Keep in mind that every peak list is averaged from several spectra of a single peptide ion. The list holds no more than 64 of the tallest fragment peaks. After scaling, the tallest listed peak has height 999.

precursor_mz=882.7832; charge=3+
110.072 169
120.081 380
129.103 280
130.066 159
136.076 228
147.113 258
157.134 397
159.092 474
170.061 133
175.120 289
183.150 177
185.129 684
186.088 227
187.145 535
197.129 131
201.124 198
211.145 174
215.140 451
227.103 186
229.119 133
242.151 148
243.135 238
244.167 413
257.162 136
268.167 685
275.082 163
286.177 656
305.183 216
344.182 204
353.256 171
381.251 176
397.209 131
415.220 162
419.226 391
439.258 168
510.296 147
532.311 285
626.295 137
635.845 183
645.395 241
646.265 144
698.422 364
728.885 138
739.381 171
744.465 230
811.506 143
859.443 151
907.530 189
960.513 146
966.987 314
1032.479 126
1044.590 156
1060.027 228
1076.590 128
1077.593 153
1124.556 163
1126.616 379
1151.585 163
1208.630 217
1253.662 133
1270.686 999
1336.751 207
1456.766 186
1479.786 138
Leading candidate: LATLEWGSAFNWPEHYVIINGTK (confidence 99%)
Theoretical neutral mass: 2645.3278 Da
Protein: 2,7-anhydro-N-acetylneuraminate hydratase (nanY, P39353)
Residues the ladder does not order: L1-A2, G7-A9, F10-N11, P13-E14, G21-T22
Marked peaks: 110.072 is H immonium; 120.081 is F immonium; 129.103 is y1-H2O+; 136.076 is Y immonium; 147.113 is y1+; 157.134 is a2+; 159.092 is W immonium; 185.129 is b2+; 187.145 is internal TL-CO; 197.129 is internal TL-H2O; 215.140 is internal TL; 227.103 is internal PE; 243.135 is internal LE; 268.167 is b3-H2O+; 286.177 is b3+; 305.183 is y3+; 344.182 is internal TLE; 381.251 is b4-H2O+; 415.220 is internal ATLE; 419.226 is y4+; 510.296 is b5-H2O+; 532.311 is y5+; 626.295 is internal PEHYV; 635.845 is y11++; 645.395 is y6+; 728.885 is y12++; 739.381 is internal PEHYVI; 744.465 is y7+; 859.443 is y14++; 907.530 is y8+; 966.987 is y17++; 1044.590 is y9+; 1060.027 is y18++; 1124.556 is y19++; 1253.662 is y11-NH3+; 1270.686 is y11+; 1456.766 is y12+

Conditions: The sample material stems from Escherichia coli. Fragment ions were generated by HCD.